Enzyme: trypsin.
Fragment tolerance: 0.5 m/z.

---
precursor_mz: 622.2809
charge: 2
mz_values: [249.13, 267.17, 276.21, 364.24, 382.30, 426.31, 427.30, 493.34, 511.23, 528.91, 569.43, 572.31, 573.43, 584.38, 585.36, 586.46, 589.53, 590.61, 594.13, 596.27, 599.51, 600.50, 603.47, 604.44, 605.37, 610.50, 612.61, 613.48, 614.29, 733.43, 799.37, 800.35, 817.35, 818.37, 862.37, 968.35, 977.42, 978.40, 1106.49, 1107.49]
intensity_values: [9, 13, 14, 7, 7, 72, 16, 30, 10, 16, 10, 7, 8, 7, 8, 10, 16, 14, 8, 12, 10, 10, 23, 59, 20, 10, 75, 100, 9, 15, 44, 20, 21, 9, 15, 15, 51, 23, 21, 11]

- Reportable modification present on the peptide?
  No modifications to list.

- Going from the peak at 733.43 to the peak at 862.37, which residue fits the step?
  The gap equals 128.94 and corresponds to glutamate (E), which has a residue mass of 129.04.

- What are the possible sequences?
  HEDEITNETR
Conf.: 99%
Other candidates: none found

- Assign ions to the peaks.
  249.13: b2-H2O, 267.17: b2, 276.21: y2, 364.24: b3-H2O, 382.30: b3, 511.23: b4, 596.27: a5, 613.48: parent-H2O 2+, 733.43: y6, 862.37: y7, 968.35: b8, 977.42: y8, 978.40: y8 isotope, 1106.49: y9, 1107.49: y9 isotope

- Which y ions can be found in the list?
  y2, y6, y7, y8 and y9.

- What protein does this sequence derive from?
  Uncharacterized protein (A0A8W8KC20), residues 231 to 240 (other genes whose proteins hold it: 1).

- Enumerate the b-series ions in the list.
  b2, b3, b4 and b8.

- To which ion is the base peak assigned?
  The peak at m/z 613.48 belongs to parent-H2O 2+, i.e. the whole peptide after loss of water.